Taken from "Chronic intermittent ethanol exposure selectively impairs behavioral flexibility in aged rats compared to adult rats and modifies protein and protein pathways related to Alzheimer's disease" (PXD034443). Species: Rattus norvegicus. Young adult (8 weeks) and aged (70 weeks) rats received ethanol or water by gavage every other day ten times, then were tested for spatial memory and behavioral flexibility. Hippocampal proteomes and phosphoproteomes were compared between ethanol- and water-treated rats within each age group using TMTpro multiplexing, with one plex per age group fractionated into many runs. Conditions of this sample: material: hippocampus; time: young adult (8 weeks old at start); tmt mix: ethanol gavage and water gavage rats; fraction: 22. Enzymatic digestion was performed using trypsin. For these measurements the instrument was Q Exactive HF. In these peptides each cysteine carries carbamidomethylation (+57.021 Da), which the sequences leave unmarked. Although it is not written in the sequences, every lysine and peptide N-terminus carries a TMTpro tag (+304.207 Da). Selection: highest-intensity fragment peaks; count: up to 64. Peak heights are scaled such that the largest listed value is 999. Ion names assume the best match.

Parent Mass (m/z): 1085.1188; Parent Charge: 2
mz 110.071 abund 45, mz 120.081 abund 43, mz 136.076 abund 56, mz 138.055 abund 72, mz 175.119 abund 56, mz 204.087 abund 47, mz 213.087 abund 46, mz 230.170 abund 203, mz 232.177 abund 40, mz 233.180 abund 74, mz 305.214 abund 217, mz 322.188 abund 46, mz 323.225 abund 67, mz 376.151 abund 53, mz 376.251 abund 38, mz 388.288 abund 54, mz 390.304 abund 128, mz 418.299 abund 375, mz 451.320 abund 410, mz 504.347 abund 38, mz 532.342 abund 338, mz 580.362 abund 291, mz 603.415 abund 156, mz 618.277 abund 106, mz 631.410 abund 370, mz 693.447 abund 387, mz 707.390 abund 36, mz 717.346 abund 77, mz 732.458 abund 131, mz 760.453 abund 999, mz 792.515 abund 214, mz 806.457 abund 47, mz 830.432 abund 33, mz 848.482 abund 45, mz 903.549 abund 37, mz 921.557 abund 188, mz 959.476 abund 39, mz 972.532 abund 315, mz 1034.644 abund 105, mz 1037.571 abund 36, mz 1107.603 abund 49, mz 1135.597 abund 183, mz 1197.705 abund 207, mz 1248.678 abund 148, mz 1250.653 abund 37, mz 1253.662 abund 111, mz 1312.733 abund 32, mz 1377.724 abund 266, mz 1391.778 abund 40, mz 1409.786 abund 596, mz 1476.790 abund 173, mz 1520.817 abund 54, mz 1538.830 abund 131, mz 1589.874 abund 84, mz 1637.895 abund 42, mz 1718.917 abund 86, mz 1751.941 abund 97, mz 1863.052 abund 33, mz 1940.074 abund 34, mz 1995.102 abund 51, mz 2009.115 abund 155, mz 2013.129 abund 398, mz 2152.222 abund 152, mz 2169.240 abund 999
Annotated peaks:
451.32,y1 +K
580.36,y2 +E
693.45,y3 +L
792.52,y4 +V
921.56,y5 +E
1034.64,y6 +L
1197.71,y7 +Y
1312.73,y8 +D
1409.79,y9 +P
1538.83,y10 +E
1637.90,y11 +V
1751.94,y12 +N
418.30,b1 +L
532.34,b2 +N
631.41,b3 +V
760.45,b4 +E
972.53,b6 +PD
1135.60,b7 +Y
1248.68,b8 +L
1377.72,b9 +E
1476.79,b10 +V
1589.87,b11 +L
1718.92,b12 +E
903.55,y5-H2O
1391.78,y9-H2O
1520.82,y10-H2O
390.30,a1
504.35,a2
603.42,a3
732.46,a4
1107.60,a7
2169.24,precursor
213.09,int PD
376.15,int PDY
618.28,int PDYLE
717.35,int PDYLEV
136.08,immonium Y
305.21,intact tag
Top hit: LNVEPDYLEVLEK (prob. 99%)
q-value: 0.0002
Neutral mass: 2168.223 Da